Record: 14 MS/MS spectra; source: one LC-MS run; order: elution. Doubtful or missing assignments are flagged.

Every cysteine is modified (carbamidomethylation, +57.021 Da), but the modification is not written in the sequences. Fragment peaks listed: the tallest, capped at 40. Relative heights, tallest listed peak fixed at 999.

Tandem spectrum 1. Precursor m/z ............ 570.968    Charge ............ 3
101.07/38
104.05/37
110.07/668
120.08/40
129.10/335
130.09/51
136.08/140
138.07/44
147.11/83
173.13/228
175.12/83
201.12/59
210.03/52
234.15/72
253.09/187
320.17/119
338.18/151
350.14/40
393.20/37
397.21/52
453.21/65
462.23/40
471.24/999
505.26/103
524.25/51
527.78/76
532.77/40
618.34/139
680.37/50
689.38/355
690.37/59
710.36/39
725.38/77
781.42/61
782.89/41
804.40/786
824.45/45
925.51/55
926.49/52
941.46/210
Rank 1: KYADIGHTVSLQYSK as its M+1 isotope
Certainty: 90%
Close rivals: none in contention
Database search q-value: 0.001
Identified fragments: immonium Q 101.07, immonium H 110.07, y(1)-H2O 129.10, y(1)-NH3 130.09, immonium Y 136.08, y(1) 147.11, y(2) 234.15, internal-HTV-H2O 320.17, internal-HTV 338.18, internal-YAD 350.14, b(7)++ 393.20, y(3) 397.21, b(10)-H2O++ 527.78, y(6) 725.38, y(14)-NH3++ 782.89, y(7) 824.45, y(8) 925.51

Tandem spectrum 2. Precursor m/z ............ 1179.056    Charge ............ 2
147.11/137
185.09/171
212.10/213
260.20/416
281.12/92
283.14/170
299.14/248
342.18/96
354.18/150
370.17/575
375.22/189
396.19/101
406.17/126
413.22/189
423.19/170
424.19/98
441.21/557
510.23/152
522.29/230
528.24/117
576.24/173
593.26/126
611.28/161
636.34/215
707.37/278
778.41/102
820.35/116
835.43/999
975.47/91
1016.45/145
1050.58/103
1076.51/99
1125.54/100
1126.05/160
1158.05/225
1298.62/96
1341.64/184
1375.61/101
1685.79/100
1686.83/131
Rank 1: SPNAASTSSN[+0.9840]VTM[+15.9949]TRGAANFDIK
Certainty: 75%
Close rivals: SPNAASTSSNVTM[+15.9949]TRGAANFDIK as its M+1 isotope, 10%; SPNAASTSSNVTM[+15.9949]TRGAAN[+0.9840]FDIK, 5%
The extra dalton could be deamidation or an isotope peak.
Identified fragments for the leading candidate: y(1) 147.11, b(2) 185.09, internal-PN 212.10, y(2) 260.20, b(3)-H2O 281.12, internal-PNA 283.14, b(3) 299.14, a(4) 342.18, internal-PNAA 354.18, b(4) 370.17, y(3) 375.22, a(5) 413.22, b(5)-H2O 423.19, b(5)-NH3 424.19, b(5) 441.21, b(6)-H2O 510.23, y(4) 522.29, b(6) 528.24, b(7)-H2O 611.28, y(5) 636.34, y(6) 707.37, y(7) 778.41, y(8) 835.43

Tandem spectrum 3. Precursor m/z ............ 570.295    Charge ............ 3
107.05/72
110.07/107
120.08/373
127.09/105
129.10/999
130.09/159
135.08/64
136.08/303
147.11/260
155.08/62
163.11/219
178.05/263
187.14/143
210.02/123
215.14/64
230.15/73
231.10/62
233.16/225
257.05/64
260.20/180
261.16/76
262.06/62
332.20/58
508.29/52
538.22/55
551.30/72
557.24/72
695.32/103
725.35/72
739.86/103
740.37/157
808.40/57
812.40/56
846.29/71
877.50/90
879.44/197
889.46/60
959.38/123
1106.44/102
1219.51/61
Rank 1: TKFDDSHEDLFILK as its M+1 isotope
Certainty: 95%
Close rivals: none in contention
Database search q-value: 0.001
Identified fragments: immonium H 110.07, immonium F 120.08, y(1)-H2O 129.10, y(1)-NH3 130.09, y(1) 147.11, y(3)++ 187.14, b(2) 230.15, y(2) 260.20, b(9)++ 538.22, y(9)++ 551.30, y(12)++ 739.86, y(12)++ isotope 740.37, y(7) 877.50

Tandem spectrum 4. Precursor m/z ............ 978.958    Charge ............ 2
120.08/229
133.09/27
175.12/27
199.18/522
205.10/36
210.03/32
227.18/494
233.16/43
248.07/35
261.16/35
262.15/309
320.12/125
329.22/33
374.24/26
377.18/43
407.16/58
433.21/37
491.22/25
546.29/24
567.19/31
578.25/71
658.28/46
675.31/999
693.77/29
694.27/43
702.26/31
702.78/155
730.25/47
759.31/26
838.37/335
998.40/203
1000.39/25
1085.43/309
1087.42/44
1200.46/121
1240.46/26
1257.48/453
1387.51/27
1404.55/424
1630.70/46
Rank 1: LGRILFGDSCYPSNDSR
Certainty: 90%
Close rivals: none in contention
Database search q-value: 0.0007; Organism: Homo sapiens; Specificity: one end was not made by the enzyme
Identified fragments: immonium F 120.08, y(1) 175.12, internal-IL-CO 199.18, internal-FG 205.10, internal-IL 227.18, internal-LF-CO 233.16, internal-SC 248.07, internal-LF 261.16, y(2) 262.15, internal-FGD 320.12, internal-ILF 374.24, y(3) 377.18, internal-FGDS 407.16, internal-LFGD 433.21, y(4) 491.22, y(5) 578.25, y(6)-NH3 658.28, y(6) 675.31, y(12)-H2O++ 693.77, y(12)-NH3++ 694.27, y(12)++ 702.78, y(13)++ 759.31, y(7) 838.37, y(8) 998.40, y(9) 1085.43, y(10) 1200.46, y(11)-NH3 1240.46, y(11) 1257.48, y(12) 1404.55

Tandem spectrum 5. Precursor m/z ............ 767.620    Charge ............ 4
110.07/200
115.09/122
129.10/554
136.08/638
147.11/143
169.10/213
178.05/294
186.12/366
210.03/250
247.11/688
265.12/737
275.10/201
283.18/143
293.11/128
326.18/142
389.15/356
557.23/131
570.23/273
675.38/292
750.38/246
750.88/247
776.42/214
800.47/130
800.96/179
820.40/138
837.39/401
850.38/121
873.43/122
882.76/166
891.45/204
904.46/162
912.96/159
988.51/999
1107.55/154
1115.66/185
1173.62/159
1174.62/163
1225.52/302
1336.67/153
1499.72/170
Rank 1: EYNPAVHGPYDPAR[+0.9840]YYGKPDTPFGQVK
Certainty: 40%
Close rivals: none in contention
Identified fragments: immonium H 110.07, y(1)-H2O 129.10, immonium Y 136.08, y(1) 147.11, internal-PA 169.10, internal-GK 186.12, a(2) 265.12, b(2)-H2O 275.10, internal-GKP 283.18, b(2) 293.11, internal-PAR[+0.9840] 326.18, b(3)-H2O 389.15, b(5)-H2O 557.23, y(6) 675.38, y(13)++ 750.38, y(7) 776.42, y(14)-NH3++ 820.40, b(8)-H2O 850.38, y(8)-H2O 873.43, y(8) 891.45, y(16)-NH3++ 904.46, y(16)++ 912.96, y(9) 988.51, y(11) 1173.62, y(11) isotope 1174.62, b(11)-H2O 1225.52, y(12) 1336.67, y(13) 1499.72

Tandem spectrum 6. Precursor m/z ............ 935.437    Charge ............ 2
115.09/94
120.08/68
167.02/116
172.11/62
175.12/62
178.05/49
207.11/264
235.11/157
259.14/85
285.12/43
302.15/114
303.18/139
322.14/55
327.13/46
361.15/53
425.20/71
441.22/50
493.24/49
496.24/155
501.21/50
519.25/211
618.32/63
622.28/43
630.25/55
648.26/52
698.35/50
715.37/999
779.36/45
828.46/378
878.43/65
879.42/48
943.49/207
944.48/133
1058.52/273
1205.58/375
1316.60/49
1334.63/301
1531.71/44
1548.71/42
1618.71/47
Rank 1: SFSGREFDDLPVSEQR as its M+1 isotope
Certainty: 90%
Close rivals: none in contention
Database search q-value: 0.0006
Identified fragments: immonium F 120.08, y(1) 175.12, a(2) 207.11, b(2) 235.11, y(2) 303.18, b(3) 322.14, b(4)-H2O 361.15, y(4) 519.25, y(5) 618.32, y(6)-NH3 698.35, y(6) 715.37, y(7) 828.46, y(8) 943.49, y(9) 1058.52, y(10) 1205.58, y(11) 1334.63, b(14)-H2O 1548.71

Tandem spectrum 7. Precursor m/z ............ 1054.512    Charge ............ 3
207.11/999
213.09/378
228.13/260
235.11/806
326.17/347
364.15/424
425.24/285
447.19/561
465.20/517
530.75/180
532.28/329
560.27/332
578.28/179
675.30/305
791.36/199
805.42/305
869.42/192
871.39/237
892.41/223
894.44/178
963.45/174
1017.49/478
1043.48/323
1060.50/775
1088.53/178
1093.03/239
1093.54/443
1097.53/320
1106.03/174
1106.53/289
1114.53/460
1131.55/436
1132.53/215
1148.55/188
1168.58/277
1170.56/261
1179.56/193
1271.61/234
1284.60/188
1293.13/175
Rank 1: SFETLNIEPDIVKTEQADAPATSGDNNR[+0.9840]K
Certainty: 30%
Close rivals: SFETLNIEPDIVKTEQADAPATSGDNN[+0.9840]RK, 5%
The peaks do not settle the modification site.
Identified fragments for the leading candidate: a(2) 207.11, internal-PD 213.09, internal-LN 228.13, b(2) 235.11, internal-PDI 326.17, b(3) 364.15, internal-PDIV 425.24, b(4)-H2O 447.19, b(4) 465.20, y(10)++ 530.75, y(4) 532.28, b(5)-H2O 560.27, b(5) 578.28, b(6)-NH3 675.30, y(7) 791.36, b(7) 805.42, y(8) 892.41, y(9) 963.45, y(10)-NH3 1043.48, y(10) 1060.50, y(21)-NH3++ 1106.03, y(21)-NH3++ isotope 1106.53, y(21)++ 1114.53, y(11) 1131.55, y(22)-NH3++ 1170.56

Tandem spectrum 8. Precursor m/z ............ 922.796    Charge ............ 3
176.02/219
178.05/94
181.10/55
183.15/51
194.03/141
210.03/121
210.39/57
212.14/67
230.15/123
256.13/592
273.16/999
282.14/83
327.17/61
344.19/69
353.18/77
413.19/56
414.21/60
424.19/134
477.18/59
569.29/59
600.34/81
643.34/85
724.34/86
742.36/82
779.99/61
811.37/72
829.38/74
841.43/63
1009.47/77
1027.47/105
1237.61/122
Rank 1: GGGGGGVGAATSPTPIVISM[+15.9949]QNPTPTTAPR[+0.9840]
Certainty: 40%
Close rivals: none in contention
Identified fragments: y(2)-NH3 256.13, y(2) 273.16, y(3)-NH3 327.17, y(3) 344.19, b(7)-H2O 424.19, internal-PTPTTA 569.29, y(6) 643.34, b(11)-H2O 724.34, b(11) 742.36, b(12)-H2O 811.37, b(12) 829.38, y(8) 841.43, b(14)-H2O 1009.47, b(14) 1027.47, b(16) 1237.61

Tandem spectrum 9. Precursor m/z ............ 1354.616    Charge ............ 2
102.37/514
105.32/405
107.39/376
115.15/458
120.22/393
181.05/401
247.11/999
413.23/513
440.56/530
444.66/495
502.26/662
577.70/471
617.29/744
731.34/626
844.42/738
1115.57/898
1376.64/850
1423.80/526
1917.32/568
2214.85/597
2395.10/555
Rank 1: M[+15.9949]VFTSSADGGSYICTGTLLNN[+0.9840]GNSPK
Certainty: 90%
Close rivals: none in contention
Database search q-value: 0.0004
Identified fragments: b(2) 247.11, y(5) 502.26, y(6) 617.29, y(7) 731.34, y(8) 844.42, y(11) 1115.57, y(13) 1376.64

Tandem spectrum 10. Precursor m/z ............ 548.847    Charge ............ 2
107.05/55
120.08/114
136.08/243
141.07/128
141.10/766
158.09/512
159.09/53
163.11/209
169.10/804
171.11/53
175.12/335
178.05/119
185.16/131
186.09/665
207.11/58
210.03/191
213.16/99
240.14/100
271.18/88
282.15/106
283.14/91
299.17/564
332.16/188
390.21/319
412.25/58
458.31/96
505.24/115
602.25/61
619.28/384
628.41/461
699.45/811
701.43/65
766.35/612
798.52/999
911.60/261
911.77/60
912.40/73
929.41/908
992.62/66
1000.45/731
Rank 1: NAIVAGLAVLR
Certainty: 99%
Close rivals: none in contention
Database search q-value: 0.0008; Specificity: one end was not made by the enzyme
Identified fragments: a(2) 158.09, internal-VA 171.11, y(1) 175.12, internal-IV-CO 185.16, b(2) 186.09, internal-IV 213.16, a(3) 271.18, b(3)-NH3 282.15, b(3) 299.17, y(4) 458.31, y(6) 628.41, y(7) 699.45, y(8) 798.52, y(9) 911.60

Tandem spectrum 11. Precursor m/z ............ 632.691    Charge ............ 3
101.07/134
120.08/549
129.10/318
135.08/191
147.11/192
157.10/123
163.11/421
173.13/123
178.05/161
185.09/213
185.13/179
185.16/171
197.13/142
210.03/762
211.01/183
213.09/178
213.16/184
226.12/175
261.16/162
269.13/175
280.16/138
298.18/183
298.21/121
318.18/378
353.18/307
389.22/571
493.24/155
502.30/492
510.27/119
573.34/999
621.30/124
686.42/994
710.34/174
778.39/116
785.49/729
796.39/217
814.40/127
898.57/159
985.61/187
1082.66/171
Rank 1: ELQR[+0.9840]QASPSIVIALAGNK
Certainty: 99%
Close rivals: none in contention
Organism: Homo sapiens
Identified fragments: immonium Q 101.07, y(1)-H2O 129.10, y(1) 147.11, internal-SP-CO 157.10, internal-SP 185.09, internal-IA 185.13, internal-IV-CO 185.16, internal-IV 213.16, y(2) 261.16, internal-PSI-H2O 280.16, internal-PSI 298.18, internal-IAL 298.21, y(3) 318.18, b(3)-H2O 353.18, y(4) 389.22, y(5) 502.30, y(6) 573.34, y(7) 686.42, b(6)-NH3 710.34, y(8) 785.49, b(7)-H2O 796.39, y(9) 898.57, y(10) 985.61, y(11) 1082.66

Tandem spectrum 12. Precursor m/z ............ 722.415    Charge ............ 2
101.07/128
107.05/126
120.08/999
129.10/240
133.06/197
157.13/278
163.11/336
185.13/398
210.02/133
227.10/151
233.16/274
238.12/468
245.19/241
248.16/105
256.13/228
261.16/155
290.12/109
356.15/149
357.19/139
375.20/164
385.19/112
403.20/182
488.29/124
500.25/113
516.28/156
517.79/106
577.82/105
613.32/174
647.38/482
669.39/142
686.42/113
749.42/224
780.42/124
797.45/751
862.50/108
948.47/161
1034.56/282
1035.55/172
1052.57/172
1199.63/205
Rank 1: ALLKDQQPGTFLL
Certainty: 80%
Close rivals: none in contention
Identified fragments: immonium Q 101.07, immonium F 120.08, a(2) 157.13, b(2) 185.13, internal-FL-CO 233.16, internal-PGT-H2O 238.12, y(2) 245.19, internal-PGT 256.13, internal-FL 261.16, internal-PGTF 403.20, internal-KDQQ 500.25, internal-PGTFL 516.28, b(10)-H2O++ 517.79, y(6) 647.38, b(6) 669.39, b(7)-NH3 780.42, b(7) 797.45, b(10)-H2O 1034.56, b(10)-NH3 1035.55, b(10) 1052.57, b(11) 1199.63

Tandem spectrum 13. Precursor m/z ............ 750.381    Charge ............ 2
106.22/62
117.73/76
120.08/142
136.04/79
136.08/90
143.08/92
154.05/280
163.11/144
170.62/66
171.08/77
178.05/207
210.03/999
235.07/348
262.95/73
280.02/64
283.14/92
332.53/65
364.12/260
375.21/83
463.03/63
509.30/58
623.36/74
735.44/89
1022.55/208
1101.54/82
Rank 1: SM[+15.9949]ELDTAINFLTK as its M+1 isotope
Certainty: 70%
Close rivals: none in contention
Identified fragments: immonium F 120.08, b(2)-CH4SO 171.08, b(2) 235.07, b(3) 364.12, y(6) 735.44, y(9) 1022.55

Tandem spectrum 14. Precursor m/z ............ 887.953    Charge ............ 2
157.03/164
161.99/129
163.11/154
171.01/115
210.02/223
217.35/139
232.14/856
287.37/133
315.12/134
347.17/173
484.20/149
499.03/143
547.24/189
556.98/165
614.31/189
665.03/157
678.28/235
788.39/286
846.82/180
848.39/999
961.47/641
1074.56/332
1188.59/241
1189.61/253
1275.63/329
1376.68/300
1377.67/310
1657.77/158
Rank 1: LSPTTSNLLGLMAEN[+0.9840]GR
Certainty: 99%
Close rivals: none in contention
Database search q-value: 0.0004
Identified fragments: y(2) 232.14, y(3) 347.17, y(5) 547.24, internal-PTTSNL 614.31, y(6) 678.28, y(8) 848.39, y(9) 961.47, y(10) 1074.56, y(11) 1188.59, y(12) 1275.63, y(13) 1376.68

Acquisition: Digest: trypsin. The peptide ions were fragmented by HCD; the mass spectrometer was Q Exactive.